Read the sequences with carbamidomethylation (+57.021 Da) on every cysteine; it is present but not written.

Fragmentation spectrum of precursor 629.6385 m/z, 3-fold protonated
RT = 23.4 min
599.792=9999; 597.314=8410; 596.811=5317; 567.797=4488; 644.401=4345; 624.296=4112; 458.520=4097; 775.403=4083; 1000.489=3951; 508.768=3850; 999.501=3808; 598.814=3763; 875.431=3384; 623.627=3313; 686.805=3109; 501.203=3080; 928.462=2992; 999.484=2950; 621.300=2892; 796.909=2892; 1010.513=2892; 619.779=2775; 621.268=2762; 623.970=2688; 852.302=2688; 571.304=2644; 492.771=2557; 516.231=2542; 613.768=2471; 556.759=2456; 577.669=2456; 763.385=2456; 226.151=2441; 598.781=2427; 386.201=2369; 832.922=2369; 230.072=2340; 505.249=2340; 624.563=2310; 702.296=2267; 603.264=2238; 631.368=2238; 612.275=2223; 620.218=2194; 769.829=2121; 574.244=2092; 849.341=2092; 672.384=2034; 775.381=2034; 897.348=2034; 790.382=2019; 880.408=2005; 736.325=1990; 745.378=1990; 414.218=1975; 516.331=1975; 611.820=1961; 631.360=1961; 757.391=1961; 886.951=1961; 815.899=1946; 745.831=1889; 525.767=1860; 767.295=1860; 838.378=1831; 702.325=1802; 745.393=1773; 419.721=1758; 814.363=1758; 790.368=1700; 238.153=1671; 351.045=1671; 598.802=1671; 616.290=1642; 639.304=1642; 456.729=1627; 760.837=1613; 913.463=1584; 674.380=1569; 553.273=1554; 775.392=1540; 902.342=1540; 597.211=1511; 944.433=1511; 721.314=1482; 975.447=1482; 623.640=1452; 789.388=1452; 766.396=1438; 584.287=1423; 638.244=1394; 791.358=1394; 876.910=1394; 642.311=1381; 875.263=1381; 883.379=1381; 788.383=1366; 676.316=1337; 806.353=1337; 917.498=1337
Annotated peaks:
m/z 775.40: y7
m/z 456.73: y8++
m/z 875.43: y15++
m/z 838.38: b7
m/z 975.45: b8
m/z 556.76: b9++
m/z 621.27: b10++
m/z 686.81: b11++
m/z 814.36: b14++
m/z 757.39: y7-H2O
m/z 616.29: y11-H2O++
m/z 612.28: b10-H2O++
m/z 769.83: b13-H2O++
m/z 623.63: precursor-H2O+++
m/z 623.97: precursor-NH3+++
Peptide matches: {"HSLHYAEHHEMPSALK": "85%"}
Share of listed intensity explained: 15% | Cleavages seen: 7 of 15 | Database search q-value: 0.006 | From protein: pyruvate, phosphate dikinase (NEF87_001511, A0ABY6HRP1) | Precursor neutral mass: 1885.894 Da | Order not shown by the fragments: S2-E7, P12-A14, L15-K16

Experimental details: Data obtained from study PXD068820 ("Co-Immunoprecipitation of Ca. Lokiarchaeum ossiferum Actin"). Organism of origin: Candidatus Lokiarchaeum ossiferum. Conditions of this sample: material: formaldehyde-crosslinked cell lysate; treatment: IgG beads (control); extract: immunoprecipitation, on-bead digest. The proteins were cleaved with trypsin. Data were collected on timsTOF HT.